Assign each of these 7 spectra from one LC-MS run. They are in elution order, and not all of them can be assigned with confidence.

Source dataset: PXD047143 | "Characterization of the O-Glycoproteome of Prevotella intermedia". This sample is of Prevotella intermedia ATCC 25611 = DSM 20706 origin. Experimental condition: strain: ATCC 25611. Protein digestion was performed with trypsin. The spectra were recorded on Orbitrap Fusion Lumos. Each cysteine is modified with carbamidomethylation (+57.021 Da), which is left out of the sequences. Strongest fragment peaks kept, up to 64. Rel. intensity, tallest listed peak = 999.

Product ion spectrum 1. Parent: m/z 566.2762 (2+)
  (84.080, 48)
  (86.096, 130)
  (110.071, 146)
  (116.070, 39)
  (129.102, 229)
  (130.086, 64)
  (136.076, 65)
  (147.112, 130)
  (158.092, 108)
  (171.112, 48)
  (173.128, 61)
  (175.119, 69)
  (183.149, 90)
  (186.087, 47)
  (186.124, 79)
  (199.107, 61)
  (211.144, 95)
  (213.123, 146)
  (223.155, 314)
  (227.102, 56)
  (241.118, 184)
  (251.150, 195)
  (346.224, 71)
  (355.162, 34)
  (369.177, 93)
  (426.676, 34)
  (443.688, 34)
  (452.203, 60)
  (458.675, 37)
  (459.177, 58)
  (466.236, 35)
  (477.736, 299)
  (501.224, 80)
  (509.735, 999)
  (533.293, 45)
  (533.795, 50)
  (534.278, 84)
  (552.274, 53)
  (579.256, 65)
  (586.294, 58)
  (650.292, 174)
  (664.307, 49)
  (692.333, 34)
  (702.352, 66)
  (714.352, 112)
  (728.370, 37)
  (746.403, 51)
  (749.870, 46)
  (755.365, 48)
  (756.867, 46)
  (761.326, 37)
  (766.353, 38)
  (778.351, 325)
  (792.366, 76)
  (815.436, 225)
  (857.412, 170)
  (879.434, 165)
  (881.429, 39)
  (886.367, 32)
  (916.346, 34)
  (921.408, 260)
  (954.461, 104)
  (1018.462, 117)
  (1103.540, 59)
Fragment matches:
- 509.735: y8++
- 778.351: y6
- 477.736: y8-CH4SO++
- 921.408: y7
- 650.292: y5
- 857.412: y7-CH4SO
- 86.096: Imm-L/I
- 1018.462: y8
- 714.352: y6-CH4SO
- 158.092: y1-NH3
- 954.461: y8-CH4SO
- 211.144: b2
- 369.177: PE(me)Q internal
- 183.149: a2
- 534.278: prec-CH4SO++
- 501.224: y8-NH3++
- 175.119: y1
- 579.256: y4
- 452.203: y7-H2O++
- 586.294: y5-CH4SO
- 761.326: y6-NH3
Candidate: IPE(me)QAQM(ox)ER (0.90)

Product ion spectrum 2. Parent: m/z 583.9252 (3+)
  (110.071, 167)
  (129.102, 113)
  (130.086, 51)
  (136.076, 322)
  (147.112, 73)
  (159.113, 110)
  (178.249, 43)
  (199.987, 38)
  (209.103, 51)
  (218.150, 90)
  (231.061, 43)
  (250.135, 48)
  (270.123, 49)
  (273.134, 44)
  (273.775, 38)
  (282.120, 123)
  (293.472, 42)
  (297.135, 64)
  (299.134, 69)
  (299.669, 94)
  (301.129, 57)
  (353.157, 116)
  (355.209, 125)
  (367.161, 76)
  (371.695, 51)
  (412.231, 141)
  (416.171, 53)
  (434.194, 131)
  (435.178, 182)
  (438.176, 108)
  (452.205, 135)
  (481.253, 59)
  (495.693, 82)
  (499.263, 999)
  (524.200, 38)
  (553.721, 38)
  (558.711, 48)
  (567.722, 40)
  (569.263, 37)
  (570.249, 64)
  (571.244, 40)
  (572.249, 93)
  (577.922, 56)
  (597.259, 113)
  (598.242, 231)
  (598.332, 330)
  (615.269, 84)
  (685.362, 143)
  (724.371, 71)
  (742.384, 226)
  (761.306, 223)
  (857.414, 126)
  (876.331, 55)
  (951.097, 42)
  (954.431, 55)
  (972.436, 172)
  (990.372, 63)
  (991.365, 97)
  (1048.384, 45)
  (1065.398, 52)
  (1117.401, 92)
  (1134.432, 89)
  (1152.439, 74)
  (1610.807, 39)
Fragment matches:
- 499.263: y5
- 598.332: y6
- 136.076: Imm-Y
- 598.242: b4-NH3
- 742.384: y8
- 761.306: b5-NH3
- 435.178: b3-NH3
- 972.436: y10
- 110.071: Imm-H
- 685.362: y7
- 412.231: y4
- 452.205: b3
- 434.194: b3-H2O
- 857.414: y9
- 355.209: y3
- 282.120: SGH internal
- 353.157: SGHA internal
- 129.102: y1-H2O
- 597.259: b4-H2O
- 438.176: b6-H2O++
- 991.365: b7-NH3
- 299.669: y6++
- 218.150: y2
- 1134.432: b9-H2O
- 615.269: b4
- 495.693: b7-H2O++
- 1152.439: b9
- 147.112: y1
- 724.371: y8-H2O
- 299.134: b4-H2O++
- 297.135: b2-H2O
- 990.372: b7-H2O
- 481.253: y5-H2O
- 301.129: HY internal
- 577.922: prec-H2O+++
- 876.331: b6-NH3
- 954.431: y10-H2O
- 1065.398: b8
- 130.086: y1-NH3
- 371.695: y8++
- 209.103: HA internal
- 250.135: y5++
- 1048.384: b8-NH3
- 273.134: HY-CO internal
- 231.061: N(deam)D internal
- 567.722: b9-H2O++
- 524.200: b8-H2O++
Candidate: QWHYYN(deam)DGSVSGHAK (0.99)

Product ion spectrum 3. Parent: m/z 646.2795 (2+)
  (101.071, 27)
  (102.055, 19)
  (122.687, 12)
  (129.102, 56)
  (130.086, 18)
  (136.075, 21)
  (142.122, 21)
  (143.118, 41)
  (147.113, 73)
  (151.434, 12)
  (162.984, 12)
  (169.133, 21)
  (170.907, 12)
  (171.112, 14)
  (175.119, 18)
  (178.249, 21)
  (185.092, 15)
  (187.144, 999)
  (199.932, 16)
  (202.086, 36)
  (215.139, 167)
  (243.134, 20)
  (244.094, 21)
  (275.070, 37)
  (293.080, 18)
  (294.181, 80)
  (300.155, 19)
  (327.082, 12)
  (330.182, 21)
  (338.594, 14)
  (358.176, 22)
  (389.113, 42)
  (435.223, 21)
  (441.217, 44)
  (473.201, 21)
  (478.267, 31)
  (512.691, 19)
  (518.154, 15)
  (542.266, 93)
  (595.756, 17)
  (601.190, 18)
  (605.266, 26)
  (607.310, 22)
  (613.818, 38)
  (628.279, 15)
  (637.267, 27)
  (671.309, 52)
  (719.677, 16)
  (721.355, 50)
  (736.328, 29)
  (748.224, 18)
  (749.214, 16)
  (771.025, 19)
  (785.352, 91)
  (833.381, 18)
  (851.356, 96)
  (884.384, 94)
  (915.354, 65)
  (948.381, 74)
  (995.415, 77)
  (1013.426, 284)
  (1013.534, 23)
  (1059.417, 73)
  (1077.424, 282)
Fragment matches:
- 187.144: a2
- 1013.426: y8-CH4SO
- 1077.424: y8
- 215.139: b2
- 884.384: y7-CH4SO
- 542.266: y4
- 785.352: y6
- 294.181: y2
- 948.381: y7
- 1059.417: y8-H2O
- 147.113: y1
- 129.102: y1-H2O
- 671.309: y5
- 721.355: y6-CH4SO
- 441.217: y3
- 275.070: EM(diox)-H2O internal
- 478.267: y4-CH4SO
- 607.310: y5-CH4SO
- 244.094: NE internal
- 243.134: IE internal
- 102.055: Imm-E
- 293.080: EM(diox) internal
- 130.086: y1-NH3
- 595.756: y9++
Candidate: TIEM(diox)NETM(ox)FK (0.90)

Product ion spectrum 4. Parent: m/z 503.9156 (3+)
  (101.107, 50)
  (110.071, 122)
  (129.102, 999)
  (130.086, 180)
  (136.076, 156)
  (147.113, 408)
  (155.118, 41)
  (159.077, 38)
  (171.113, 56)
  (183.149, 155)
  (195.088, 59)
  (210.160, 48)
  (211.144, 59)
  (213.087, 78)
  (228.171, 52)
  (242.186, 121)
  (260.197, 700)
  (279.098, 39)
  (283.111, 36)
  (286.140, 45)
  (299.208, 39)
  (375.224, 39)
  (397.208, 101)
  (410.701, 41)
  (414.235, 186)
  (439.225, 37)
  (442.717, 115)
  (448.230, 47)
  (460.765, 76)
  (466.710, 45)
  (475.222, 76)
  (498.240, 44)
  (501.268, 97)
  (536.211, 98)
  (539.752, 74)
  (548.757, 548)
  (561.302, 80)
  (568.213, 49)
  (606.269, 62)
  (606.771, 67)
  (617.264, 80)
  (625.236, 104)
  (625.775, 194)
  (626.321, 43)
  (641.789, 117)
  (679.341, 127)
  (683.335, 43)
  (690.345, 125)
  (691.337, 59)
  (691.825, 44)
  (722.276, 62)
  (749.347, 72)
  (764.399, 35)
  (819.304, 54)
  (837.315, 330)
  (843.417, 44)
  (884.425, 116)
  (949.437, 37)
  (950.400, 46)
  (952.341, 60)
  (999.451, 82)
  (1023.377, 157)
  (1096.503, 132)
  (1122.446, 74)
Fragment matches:
- 129.102: y1-H2O
- 260.197: y2
- 548.757: y9++
- 147.113: y1
- 625.775: b11++
- 414.235: b4
- 130.086: y1-NH3
- 1096.503: y9
- 690.345: y5
- 110.071: Imm-H
- 242.186: y2-H2O
- 641.789: y11++
- 884.425: y7
- 442.717: y7++
- 397.208: b4-NH3
- 536.211: PDGHE internal
- 999.451: y8
- 561.302: y4
- 617.264: b11-NH3++
- 213.087: DP internal
- 475.222: b9++
- 539.752: y9-H2O++
- 606.771: y10++ iso1
- 606.269: y10++
- 211.144: b2-NH3
- 195.088: GH internal
- 171.113: VA internal
- 228.171: b2
- 101.107: a1
- 568.213: HEWD internal
- 210.160: b2-H2O
- 466.710: b9-NH3++
- 286.140: VAD internal
- 498.240: prec-NH3+++
- 683.335: b7
- 410.701: b8++
- 375.224: y3
- 299.208: b3
- 949.437: b9
Candidate: KVADPDGHEWDLK (0.99)

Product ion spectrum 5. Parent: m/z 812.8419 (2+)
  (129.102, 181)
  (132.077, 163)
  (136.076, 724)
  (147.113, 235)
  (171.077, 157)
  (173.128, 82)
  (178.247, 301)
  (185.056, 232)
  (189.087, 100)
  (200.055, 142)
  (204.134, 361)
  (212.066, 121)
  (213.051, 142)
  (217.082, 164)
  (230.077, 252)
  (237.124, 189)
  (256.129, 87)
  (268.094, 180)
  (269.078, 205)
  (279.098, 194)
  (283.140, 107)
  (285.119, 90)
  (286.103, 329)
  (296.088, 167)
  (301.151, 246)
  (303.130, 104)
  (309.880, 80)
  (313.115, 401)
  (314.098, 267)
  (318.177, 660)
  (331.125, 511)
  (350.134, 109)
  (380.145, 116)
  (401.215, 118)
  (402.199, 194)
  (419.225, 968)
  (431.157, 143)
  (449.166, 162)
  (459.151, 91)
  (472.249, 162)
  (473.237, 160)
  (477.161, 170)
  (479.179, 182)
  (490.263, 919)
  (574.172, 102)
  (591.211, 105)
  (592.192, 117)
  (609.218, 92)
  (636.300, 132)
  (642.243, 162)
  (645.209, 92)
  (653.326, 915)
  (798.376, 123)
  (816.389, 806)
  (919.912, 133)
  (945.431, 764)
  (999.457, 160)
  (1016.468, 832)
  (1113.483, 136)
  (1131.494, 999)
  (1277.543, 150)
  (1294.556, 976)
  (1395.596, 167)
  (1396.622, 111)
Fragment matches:
- 1131.494: y10
- 1294.556: y11
- 419.225: y4
- 490.263: y5
- 653.326: y6
- 1016.468: y9
- 816.389: y7
- 945.431: y8
- 136.076: Imm-Y
- 318.177: y3
- 331.125: b3
- 313.115: b3-H2O
- 204.134: y2
- 314.098: b3-NH3
- 230.077: b2
- 301.151: y3-NH3
- 147.113: y1
- 279.098: YD internal
- 402.199: y4-NH3
- 479.179: YDAE internal
- 129.102: y1-H2O
- 477.161: b4-NH3
- 1395.596: y12
- 472.249: y5-H2O
- 473.237: y5-NH3
- 1277.543: y11-NH3
- 213.051: b2-NH3
- 1113.483: y10-H2O
- 636.300: y6-NH3
- 798.376: y7-H2O
- 212.066: b2-H2O
- 401.215: y4-H2O
- 592.192: b5-NH3
- 380.145: TYD internal
- 350.134: YDA internal
- 591.211: b5-H2O
- 303.130: a3
- 609.218: b5
Candidate: N(deam)NTYDAEYYATNGK (0.50); else NN(deam)TYDAEYYATNGK (0.50)

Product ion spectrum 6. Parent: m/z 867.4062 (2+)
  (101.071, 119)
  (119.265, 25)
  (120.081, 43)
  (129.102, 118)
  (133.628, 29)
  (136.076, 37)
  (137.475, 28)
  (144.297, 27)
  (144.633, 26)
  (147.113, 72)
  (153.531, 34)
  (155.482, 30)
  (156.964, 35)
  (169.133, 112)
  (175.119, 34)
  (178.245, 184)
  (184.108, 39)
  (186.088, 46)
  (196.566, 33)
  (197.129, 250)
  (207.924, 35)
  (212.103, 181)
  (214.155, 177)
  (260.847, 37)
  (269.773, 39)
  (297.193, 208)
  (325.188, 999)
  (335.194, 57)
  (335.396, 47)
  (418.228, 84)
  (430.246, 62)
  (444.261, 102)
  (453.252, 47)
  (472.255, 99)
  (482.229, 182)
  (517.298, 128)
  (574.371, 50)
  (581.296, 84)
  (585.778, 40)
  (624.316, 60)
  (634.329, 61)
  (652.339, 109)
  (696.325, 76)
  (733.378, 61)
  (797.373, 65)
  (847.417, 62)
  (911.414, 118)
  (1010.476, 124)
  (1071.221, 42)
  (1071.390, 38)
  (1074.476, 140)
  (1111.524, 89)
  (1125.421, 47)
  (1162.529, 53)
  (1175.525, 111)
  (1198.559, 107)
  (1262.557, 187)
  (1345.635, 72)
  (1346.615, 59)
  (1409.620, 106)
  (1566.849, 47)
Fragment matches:
- 325.188: b3
- 197.129: b2
- 297.193: a3
- 1262.557: y11
- 482.229: y4
- 1074.476: y9
- 517.298: y5-CH4SO
- 1010.476: y9-CH4SO
- 101.071: Imm-Q
- 129.102: y1-H2O
- 911.414: y8
- 169.133: a2
- 1175.525: y10
- 1198.559: y11-CH4SO
- 1409.620: y12
- 444.261: a4
- 472.255: b4
- 1111.524: y10-CH4SO
- 418.228: y4-CH4SO
- 581.296: y5
- 696.325: y6
- 147.113: y1
- 1345.635: y12-CH4SO
- 797.373: y7
- 847.417: y8-CH4SO
- 733.378: y7-CH4SO
- 335.194: y3
- 186.088: GQ internal
- 120.081: Imm-F
- 136.076: Imm-Y
Candidate: (+26)-IGQFSTYNTDVM(ox)TSK (0.85); else something unlisted (0.15)

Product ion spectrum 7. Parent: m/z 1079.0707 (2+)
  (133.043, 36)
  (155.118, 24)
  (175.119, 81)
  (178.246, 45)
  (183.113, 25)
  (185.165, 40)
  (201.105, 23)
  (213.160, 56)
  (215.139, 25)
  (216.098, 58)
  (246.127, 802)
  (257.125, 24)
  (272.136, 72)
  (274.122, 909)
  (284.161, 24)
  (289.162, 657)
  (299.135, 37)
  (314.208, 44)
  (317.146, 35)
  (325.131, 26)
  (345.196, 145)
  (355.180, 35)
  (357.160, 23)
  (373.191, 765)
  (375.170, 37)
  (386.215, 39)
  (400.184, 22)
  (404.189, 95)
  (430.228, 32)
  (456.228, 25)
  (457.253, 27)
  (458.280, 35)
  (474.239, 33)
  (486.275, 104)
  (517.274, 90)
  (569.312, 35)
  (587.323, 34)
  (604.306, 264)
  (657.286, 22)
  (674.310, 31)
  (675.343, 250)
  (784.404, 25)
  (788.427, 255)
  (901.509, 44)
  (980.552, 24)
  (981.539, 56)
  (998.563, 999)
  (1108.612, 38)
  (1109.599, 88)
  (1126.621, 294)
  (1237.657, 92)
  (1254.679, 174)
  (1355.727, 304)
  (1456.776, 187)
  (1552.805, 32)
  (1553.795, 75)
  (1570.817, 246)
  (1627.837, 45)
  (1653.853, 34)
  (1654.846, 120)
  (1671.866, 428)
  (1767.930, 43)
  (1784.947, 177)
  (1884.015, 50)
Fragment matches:
- 998.563: y9
- 274.122: b2
- 246.127: a2
- 373.191: b3
- 289.162: y2
- 1671.866: y15
- 1355.727: y12
- 1126.621: y10
- 604.306: y5
- 788.427: y7
- 675.343: y6
- 1570.817: y14
- 1456.776: y13
- 1784.947: y16
- 1254.679: y11
- 345.196: a3
- 1654.846: y15-NH3
- 486.275: b4
- 404.189: y3
- 1237.657: y11-NH3
- 517.274: y4
- 1109.599: y10-NH3
- 175.119: y1
- 1553.795: y14-NH3
- 272.136: y2-NH3
- 216.098: TN internal
- 213.160: IV internal
- 981.539: y9-NH3
- 1884.015: y17
- 901.509: y8
- 314.208: VIT internal
- 1767.930: y16-NH3
- 185.165: IV-CO internal
- 1108.612: y10-H2O
- 299.135: TNT-H2O internal
- 133.043: a1
- 569.312: b5-H2O
- 355.180: b3-H2O
- 458.280: a4
- 317.146: TNT internal
- 587.323: b5
- 1653.853: y15-H2O
- 430.228: ITNT internal
- 1552.805: y14-H2O
- 215.139: IT internal
- 784.404: b7-H2O
- 980.552: y9-H2O
- 257.125: QQ internal
Candidate: CIVITNTTQQPILASLDNR (0.99)